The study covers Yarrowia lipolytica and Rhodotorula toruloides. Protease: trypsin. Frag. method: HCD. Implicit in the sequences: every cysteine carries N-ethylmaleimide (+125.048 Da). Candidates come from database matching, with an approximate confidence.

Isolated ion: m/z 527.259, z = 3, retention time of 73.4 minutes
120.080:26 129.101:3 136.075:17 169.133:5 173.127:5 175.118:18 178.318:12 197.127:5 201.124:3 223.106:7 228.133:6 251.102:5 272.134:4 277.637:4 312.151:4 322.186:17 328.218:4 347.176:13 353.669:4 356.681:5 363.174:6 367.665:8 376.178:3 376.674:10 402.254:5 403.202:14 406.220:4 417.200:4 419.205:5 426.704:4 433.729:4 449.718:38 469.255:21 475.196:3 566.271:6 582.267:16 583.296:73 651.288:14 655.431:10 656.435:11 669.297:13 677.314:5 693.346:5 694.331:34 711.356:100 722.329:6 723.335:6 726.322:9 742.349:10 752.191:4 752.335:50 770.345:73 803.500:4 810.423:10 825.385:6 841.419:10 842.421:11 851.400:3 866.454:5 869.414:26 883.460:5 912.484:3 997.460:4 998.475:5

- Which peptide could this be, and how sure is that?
  DRFYSTVQNFFR
How sure: 0.99

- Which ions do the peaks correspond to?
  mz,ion
711.356,y5
770.345,b6
583.296,y4
752.335,b6-H2O
694.331,y5-NH3
120.080,imm(F)
869.414,b7
469.255,y3
175.118,y1
136.075,imm(Y)
322.186,y2
582.267,b4
651.288,b5-H2O
669.297,b5
742.349,a6
810.423,y6
841.419,a7
376.674,b6-H2O++
223.106,int. YS-CO
566.271,y4-NH3
228.133,int. VQ
419.205,b3
173.127,int. TV-CO
251.102,int. YS
997.460,b8
272.134,b2
201.124,int. TV
851.400,b7-H2O